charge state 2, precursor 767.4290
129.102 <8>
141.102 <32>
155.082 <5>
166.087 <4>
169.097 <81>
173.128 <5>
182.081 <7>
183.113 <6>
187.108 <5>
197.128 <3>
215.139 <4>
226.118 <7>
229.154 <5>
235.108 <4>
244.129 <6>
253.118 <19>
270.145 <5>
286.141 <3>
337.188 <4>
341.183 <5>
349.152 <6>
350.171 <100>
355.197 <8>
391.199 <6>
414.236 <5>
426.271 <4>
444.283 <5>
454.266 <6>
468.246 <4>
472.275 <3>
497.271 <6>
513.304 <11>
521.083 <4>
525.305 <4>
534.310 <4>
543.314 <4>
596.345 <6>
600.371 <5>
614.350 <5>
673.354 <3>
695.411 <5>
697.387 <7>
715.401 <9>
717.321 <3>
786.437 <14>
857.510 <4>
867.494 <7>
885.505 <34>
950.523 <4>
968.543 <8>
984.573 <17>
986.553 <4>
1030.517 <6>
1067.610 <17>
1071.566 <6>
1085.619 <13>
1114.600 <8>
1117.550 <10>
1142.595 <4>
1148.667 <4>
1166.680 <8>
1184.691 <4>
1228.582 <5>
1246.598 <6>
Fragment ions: internal-PA-CO at 141.102, internal-PA at 169.097, y1 at 182.081, internal-VP at 197.128, y2-H2O at 235.108, internal-KD at 244.129, y2 at 253.118, internal-DAV at 286.141, y3 at 350.171, b4-H2O at 355.197, internal-VKDA at 414.236, a5 at 444.283, b5-H2O at 454.266, b5 at 472.275, b11-H2O^2+ at 534.310, b11^2+ at 543.314, b6 at 600.371, b7-H2O at 697.387, b7 at 715.401, b8 at 786.437, a9 at 857.510, b9-H2O at 867.494, b9 at 885.505, b10 at 984.573, b11-H2O at 1067.610, b11 at 1085.619, b12-H2O at 1166.680, b12 at 1184.691
Peptide call: LGTTVKDAVVTVPAY, probability 98%
Modified residues: none
Molecular formula: C70H116N16O22
Theoretical neutral mass: 1532.8450 Da
Precursor mass error: -1.0 ppm
Bonds covered: 10 of 14
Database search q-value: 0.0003
Source protein: Heat shock protein hsp-1 (hsp-1, P09446)
Protein's organism: Caenorhabditis elegans
Precursor neutral mass: 1532.843 Da

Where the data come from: Organism of origin: Caenorhabditis elegans. Sample conditions: strain: syp-4::ha(ie29); gfp::cosa-1(meIs8); genotype: HA-tagged SYP-4, GFP-tagged COSA-1; material: meiotic nuclei from germline; time: young adult (48 hours after L1); medium: peptone-enriched nematode growth medium with E. coli OP50; treatment: bait: anti-HA antibody (SYP-4::HA); extract: anti-HA immunoprecipitation, in-gel digestion. Digestion of the proteins employed chymotrypsin.